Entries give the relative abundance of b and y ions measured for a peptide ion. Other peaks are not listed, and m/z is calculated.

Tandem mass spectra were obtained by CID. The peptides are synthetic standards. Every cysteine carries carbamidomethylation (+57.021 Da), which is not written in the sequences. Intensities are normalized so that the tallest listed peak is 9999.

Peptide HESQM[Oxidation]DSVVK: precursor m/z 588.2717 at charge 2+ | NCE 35
246.181   1360 = y(2)
267.109   5112 = b(2)
274.158   201 = y(5) 2+
345.250   1138 = y(3)
354.141   1282 = b(3)
411.705   1077 = y(7) 2+
432.282   6410 = y(4)
455.221   442 = y(8) 2+
482.199   1976 = b(4)
515.219   1409 = b(9) 2+
547.309   5131 = y(5)
629.235   570 = b(5)
694.344   315 = y(6)
744.262   4936 = b(6)
822.403   1079 = y(7)
831.294   641 = b(7)
909.435   9999 = y(8)
930.362   2881 = b(8)
1029.431   2697 = b(9)
1038.477   5078 = y(9)

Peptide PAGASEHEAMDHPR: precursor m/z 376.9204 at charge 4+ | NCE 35
136.589   129 = y(2) 2+
169.097   1261 = b(2)
175.119   640 = y(1)
205.119   1905 = y(3) 2+
219.104   17 = y(5) 3+
226.119   146 = b(3)
262.632   254 = y(4) 2+
272.172   5673 = y(2)
285.797   112 = y(7) 3+
297.156   355 = b(4)
325.648   2571 = b(7) 2+
328.153   149 = y(5) 2+
331.484   3066 = y(8) 3+
363.671   1097 = y(6) 2+
384.188   145 = b(5)
390.170   823 = b(8) 2+
403.509   1130 = y(10) 3+
409.231   729 = y(3)
411.837   2475 = b(12) 3+
425.688   887 = b(9) 2+
427.188   1349 = y(11) 3+
428.193   1338 = y(7) 2+
444.188   236 = b(13) 3+
446.195   9999 = y(12) 3+
469.874   8622 = y(13) 3+
496.722   1352 = y(8) 2+
513.230   627 = b(6)
524.258   545 = y(4)
548.722   3737 = b(11) 2+
561.243   438 = y(9) 2+
604.759   2023 = y(10) 2+
617.251   133 = b(12) 2+
640.278   481 = y(11) 2+
650.289   89 = b(7)
655.298   132 = y(5)
668.789   1333 = y(12) 2+
704.307   8 = y(13) 2+
726.335   85 = y(6)
779.332   56 = b(8)
850.369   50 = b(9)
855.378   71 = y(7)
981.409   30 = b(10)
1096.436   20 = b(11)

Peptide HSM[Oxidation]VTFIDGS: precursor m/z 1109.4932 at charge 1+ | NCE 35
372.134   97 = b(3)
391.182   27 = y(4)
471.202   985 = b(4)
538.251   155 = y(5)
572.250   502 = b(5)
639.298   323 = y(6)
719.318   1795 = b(6)
738.367   192 = y(7)
832.402   4843 = b(7)
885.402   547 = y(8)
947.429   9999 = b(8)
972.434   429 = y(9)
1004.451   2242 = b(9)